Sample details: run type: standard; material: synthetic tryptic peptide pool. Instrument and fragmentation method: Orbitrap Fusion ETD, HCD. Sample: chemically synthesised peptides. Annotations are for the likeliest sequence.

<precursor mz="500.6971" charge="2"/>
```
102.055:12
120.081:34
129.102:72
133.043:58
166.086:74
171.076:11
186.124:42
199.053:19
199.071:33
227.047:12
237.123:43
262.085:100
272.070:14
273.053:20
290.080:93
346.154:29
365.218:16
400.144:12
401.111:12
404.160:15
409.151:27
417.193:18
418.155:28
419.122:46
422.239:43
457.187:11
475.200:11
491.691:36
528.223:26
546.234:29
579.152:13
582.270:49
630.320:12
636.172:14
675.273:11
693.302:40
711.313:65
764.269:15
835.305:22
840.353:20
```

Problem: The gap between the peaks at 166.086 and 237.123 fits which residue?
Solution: That is a gap of 71.037, so it matches alanine (A) (residue mass 71.037).

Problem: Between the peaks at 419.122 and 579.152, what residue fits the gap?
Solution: Difference 160.030, in line with cysteine (C) with carbamidomethylation (residue mass 160.031).

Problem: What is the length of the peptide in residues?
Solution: The peptide is 8 residues long.

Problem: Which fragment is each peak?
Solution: 166.09 -> y1 +F, 237.12 -> y2 +A, 365.22 -> y3 +K, 422.24 -> y4 +G, 582.27 -> y5 +C(+57.02), 711.31 -> y6 +E, 840.35 -> y7 +E, 290.08 -> b2 +C(+57.02)E, 419.12 -> b3 +E, 579.15 -> b4 +C(+57.02), 636.17 -> b5 +G, 764.27 -> b6 +K, 835.31 -> b7 +A, 418.16 -> b7 2+, 693.30 -> y6-H2O, 272.07 -> b2-H2O, 401.11 -> b3-H2O, 409.15 -> b7-H2O 2+, 133.04 -> a1, 262.09 -> a2, 491.69 -> parent-H2O 2+, 186.12 -> internal GK, 346.15 -> internal C(+57.02)GK, 417.19 -> internal C(+57.02)GKA, 475.20 -> internal EC(+57.02)GK, 102.06 -> E immonium, 120.08 -> F immonium

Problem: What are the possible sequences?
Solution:
- C(+57.02)EEC(+57.02)GKAF (99%)

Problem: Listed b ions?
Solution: b2, b3, b4, b5, b6 and b7.

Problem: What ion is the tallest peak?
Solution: m/z 262.085 is assigned as a2, that is, the first 2 residues (CE), charge 1+, minus CO.

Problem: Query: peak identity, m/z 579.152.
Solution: The peak at m/z 579.152 is assigned to b4, which represents the first 4 residues (CEEC), charge 1+.

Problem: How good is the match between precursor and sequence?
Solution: The computed m/z is 500.6968; the error is therefore +0.6 ppm.